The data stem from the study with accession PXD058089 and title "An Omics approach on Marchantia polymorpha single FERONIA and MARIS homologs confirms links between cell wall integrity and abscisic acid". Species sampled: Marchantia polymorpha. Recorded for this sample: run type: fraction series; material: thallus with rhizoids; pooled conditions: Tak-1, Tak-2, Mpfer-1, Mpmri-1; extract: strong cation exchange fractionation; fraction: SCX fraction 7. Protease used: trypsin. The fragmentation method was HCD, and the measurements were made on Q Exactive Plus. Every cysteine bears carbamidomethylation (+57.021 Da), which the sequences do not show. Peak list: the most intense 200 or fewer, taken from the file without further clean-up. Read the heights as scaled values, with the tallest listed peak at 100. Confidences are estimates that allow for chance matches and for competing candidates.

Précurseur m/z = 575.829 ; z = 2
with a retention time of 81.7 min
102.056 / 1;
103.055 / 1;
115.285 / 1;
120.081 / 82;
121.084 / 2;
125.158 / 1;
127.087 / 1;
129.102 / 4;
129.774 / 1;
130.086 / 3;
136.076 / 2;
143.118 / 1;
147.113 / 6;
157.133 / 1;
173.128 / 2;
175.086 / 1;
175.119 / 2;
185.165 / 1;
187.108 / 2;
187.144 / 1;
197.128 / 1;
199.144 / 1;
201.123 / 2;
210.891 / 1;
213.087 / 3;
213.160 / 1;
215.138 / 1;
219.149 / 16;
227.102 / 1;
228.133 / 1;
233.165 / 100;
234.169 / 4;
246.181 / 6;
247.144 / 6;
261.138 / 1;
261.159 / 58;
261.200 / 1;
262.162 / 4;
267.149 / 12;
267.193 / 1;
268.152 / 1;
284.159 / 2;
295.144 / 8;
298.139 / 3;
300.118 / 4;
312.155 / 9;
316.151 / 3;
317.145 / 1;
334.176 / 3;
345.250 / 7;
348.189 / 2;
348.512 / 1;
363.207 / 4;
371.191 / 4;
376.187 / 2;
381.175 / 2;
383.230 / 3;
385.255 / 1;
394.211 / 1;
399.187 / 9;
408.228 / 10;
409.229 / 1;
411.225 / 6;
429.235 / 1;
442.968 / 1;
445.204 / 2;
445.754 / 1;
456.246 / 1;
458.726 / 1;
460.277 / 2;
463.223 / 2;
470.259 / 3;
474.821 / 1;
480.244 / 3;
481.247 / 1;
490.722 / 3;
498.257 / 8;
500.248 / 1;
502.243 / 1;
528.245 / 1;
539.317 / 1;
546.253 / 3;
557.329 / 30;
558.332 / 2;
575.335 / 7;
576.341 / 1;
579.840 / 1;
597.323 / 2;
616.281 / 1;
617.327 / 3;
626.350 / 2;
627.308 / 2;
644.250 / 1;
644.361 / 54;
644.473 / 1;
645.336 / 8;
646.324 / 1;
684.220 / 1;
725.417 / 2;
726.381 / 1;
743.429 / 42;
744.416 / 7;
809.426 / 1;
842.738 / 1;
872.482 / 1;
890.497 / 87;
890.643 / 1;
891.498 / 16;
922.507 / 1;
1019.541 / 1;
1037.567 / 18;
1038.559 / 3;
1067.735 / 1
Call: IFFVSPDVVK
Probability: 99%
Molecular formula: C57H87N11O14 | Monoisotopic mass: 1149.6434 Da | Cleavages seen: 9 of 9 | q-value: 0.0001 | Source protein: aspartate carbamoyltransferase (AXG93_1275s1060, A0A176VPE6) | Protein's organism: Marchantia polymorpha | Precursor neutral mass: 1149.643 Da
Explained peaks: F immonium at 120.081, F immonium 13C at 121.084, y1-H2O at 129.102, y1-NH3 at 130.086, y1 at 147.113, internal VS at 187.108, internal VV at 199.144, internal PD at 213.087, internal FV-CO at 219.149, a2 at 233.165, a2 13C at 234.169, y2 at 246.181, internal FV at 247.144, b2 at 261.159, b2 13C at 262.162, internal FF-CO at 267.149, internal FF-CO 13C at 268.152, internal VSP at 284.159, internal FF at 295.144, internal SPD at 300.118, internal PDV at 312.155, internal FVS at 334.176, y3 at 345.250, internal FFV at 394.211, internal VSPD at 399.187, b3 at 408.228, b3 13C at 409.229, internal PDVV at 411.225, y8 2+ at 445.754, y4 at 460.277, internal FFVS at 481.247, y5-H2O at 539.317, y5 at 557.329, y5 13C at 558.332, y6-H2O at 626.350, y6 at 644.361, y7-H2O at 725.417, y7 at 743.429, y8-H2O at 872.482, y8 at 890.497, y8 13C at 891.498, y9 at 1037.567